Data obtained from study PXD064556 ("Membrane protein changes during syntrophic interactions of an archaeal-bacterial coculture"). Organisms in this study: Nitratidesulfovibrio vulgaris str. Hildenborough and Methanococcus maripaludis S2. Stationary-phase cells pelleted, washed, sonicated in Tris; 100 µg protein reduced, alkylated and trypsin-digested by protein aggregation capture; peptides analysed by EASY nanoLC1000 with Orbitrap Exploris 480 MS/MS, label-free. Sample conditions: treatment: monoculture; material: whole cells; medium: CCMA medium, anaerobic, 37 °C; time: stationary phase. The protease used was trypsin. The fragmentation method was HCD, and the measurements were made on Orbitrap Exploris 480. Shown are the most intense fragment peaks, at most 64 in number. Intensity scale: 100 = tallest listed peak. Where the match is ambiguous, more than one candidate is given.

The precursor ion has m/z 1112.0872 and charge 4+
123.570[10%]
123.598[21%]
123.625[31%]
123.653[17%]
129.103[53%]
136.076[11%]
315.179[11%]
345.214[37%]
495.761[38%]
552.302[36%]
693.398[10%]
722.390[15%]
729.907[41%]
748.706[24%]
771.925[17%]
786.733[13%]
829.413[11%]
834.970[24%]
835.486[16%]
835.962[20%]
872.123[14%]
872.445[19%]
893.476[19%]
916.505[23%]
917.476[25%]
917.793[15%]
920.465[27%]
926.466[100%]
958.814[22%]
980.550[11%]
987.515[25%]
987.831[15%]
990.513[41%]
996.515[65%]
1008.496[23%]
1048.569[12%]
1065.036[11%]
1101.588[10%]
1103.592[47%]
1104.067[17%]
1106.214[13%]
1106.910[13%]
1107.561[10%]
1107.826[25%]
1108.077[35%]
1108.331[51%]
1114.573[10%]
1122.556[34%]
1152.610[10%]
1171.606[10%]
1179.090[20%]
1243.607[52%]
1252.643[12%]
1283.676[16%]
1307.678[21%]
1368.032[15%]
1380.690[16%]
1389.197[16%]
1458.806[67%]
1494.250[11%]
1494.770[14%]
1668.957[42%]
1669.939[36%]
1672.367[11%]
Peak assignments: 129.103 y1-H2O; 136.076 imm(Y); 315.179 b3; 345.214 y3; 495.761 b10^2; 552.302 b11^2; 693.398 y6; 722.390 b14^2; 729.907 y13^2; 748.706 b21^3; 771.925 b15^2; 829.413 b23^3; 834.970 y15^2; 835.962 b16^2; 872.123 b24^3; 893.476 b17^2; 916.505 y16^2; 926.466 b25^3; 958.814 b26^3; 980.550 y17^2; 990.513 b10; 996.515 b27^3; 1008.496 b19^2; 1048.569 y9; 1065.036 b20^2; 1103.592 b11; 1107.561 parent-H2O^4; 1107.826 parent-NH3^4; 1108.077 parent-NH3^4 13C; 1108.331 parent-NH3^4 13C2; 1122.556 b21^2; 1152.610 y30^3; 1179.090 b22^2; 1243.607 b23^2; 1307.678 b24^2; 1380.690 b25-NH3^2; 1389.197 b25^2; 1458.806 y13; 1494.250 b27^2; 1668.957 y15
Likeliest peptide: TGRPGAVHVDLPKDVQDDDLDLEKYPIPAEINLQGYKPTK (prob. 0.90)
Calculated mass: 4444.2914 Da
Precursor mass error: +6.4 ppm
Intensity explained: 74%
Bond coverage: 19 of 39
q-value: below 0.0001
Protein: Acetolactate synthase (ilvB, Q6LZH8)
Location: 147-186
Protein's organism: Methanococcus maripaludis
Precursor neutral mass: 4444.320 Da
Order not fixed by the main ion series: T1-R3, P4-D10, P12-D14, P28-I31, N32-Q34, G35-K37, P38-K40